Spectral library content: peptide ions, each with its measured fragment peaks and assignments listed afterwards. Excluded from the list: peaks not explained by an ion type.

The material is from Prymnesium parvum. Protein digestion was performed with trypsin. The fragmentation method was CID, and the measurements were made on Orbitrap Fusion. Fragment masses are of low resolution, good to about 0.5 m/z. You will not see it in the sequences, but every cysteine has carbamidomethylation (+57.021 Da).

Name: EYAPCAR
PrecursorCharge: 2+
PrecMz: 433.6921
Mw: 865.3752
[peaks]
175.08=9 y1
246.16=8 y2
252.13=57 y4++
265.15=3 a2
287.63=11 y5++
346.12=37 b3-H2O
364.14=6 b3
369.22=12 y6++
406.20=7 y3
424.73=100 p-H2O++
503.29=62 y4
504.24=23 y4 M+1
574.27=7 y5
//
Reliability: near certain

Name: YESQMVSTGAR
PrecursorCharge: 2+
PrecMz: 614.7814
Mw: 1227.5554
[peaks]
175.14=27 y1
265.10=28 a2
293.18=61 b2
303.28=12 y3
386.20=15 y4-H2O
404.28=22 y4
490.12=11 b4-H2O
491.30=100 y5
508.07=11 b4
590.30=53 y6
639.27=17 b5
721.32=45 y7
738.27=35 b6
936.46=34 y9
//
Reliability: near certain

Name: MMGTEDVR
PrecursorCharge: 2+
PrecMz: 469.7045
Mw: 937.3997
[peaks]
175.17=2 y1
235.11=35 a2
263.08=38 b2
274.22=38 y2
320.10=4 b3
389.20=3 y3
421.21=4 b4
460.67=39 p-H2O++
518.26=8 y4
519.29=1 y4 M+1
619.35=5 y5
620.31=2 y5 M+1
647.24=4 b6-H2O
665.26=23 b6
666.24=8 b6 M+1
676.38=100 y6
677.34=38 y6 M+1
807.39=14 y7
808.35=6 y7 M+1
//
Reliability: near certain

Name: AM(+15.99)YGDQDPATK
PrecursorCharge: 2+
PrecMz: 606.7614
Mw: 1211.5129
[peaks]
219.05=9 b2
248.15=6 y2
382.24=13 b3
398.21=26 y4-H2O
416.20=49 y4 or y8++
531.21=16 y5
554.22=12 b5
597.60=22 p-H2O++
659.33=8 y6
682.41=10 b6
797.33=31 b7
831.42=31 y8
994.48=100 y9
//
Reliability: near certain

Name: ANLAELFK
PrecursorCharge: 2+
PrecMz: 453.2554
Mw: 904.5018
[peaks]
147.12=10 y1
169.10=12 b2-NH3
186.09=55 b2
271.17=6 a3
294.19=10 y2
299.21=45 b3
353.22=17 b4-NH3
370.30=9 b4
407.26=11 y3
417.71=3 y7++
444.19=60 p-H2O++
536.27=38 y4
595.37=3 b6-NH3
607.38=100 y5
608.37=5 y5 M+1
612.35=6 b6
720.47=85 y6
741.42=3 b7-H2O
742.37=7 b7-NH3
759.43=7 b7
//
Reliability: near certain